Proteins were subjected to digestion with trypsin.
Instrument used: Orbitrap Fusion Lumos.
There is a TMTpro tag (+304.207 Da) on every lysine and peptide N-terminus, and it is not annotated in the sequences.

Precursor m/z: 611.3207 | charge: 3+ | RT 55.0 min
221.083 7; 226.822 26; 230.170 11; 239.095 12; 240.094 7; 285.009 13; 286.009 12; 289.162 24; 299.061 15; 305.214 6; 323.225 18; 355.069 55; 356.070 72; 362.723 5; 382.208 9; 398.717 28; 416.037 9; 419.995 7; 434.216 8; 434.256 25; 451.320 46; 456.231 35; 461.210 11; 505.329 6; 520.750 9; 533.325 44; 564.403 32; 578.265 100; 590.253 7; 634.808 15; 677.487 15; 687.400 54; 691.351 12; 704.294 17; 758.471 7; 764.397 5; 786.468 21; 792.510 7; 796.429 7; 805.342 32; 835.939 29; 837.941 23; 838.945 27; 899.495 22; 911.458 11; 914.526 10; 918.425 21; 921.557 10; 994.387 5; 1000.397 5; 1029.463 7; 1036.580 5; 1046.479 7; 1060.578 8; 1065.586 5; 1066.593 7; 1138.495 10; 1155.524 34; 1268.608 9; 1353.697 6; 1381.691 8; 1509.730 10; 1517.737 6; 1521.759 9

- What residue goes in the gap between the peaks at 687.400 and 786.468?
  It works out to 99.068, which fits valine (V) (residue mass 99.068).

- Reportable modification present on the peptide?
  No modifications to list.

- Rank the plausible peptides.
  EVPGVQLTNEGDNR (confidence 99%)

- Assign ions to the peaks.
  - y2, 289.162
- tag ion, 305.214
- int PGVQ, 382.208
- b1, 434.256
- y4, 461.210
- a2, 505.329
- b2, 533.325
- y5, 590.253
- b4, 687.400
- y6, 704.294
- a5, 758.471
- b5, 786.468
- y7, 805.342
- b6, 914.526
- y8, 918.425
- y9-17, 1029.463
- y9, 1046.479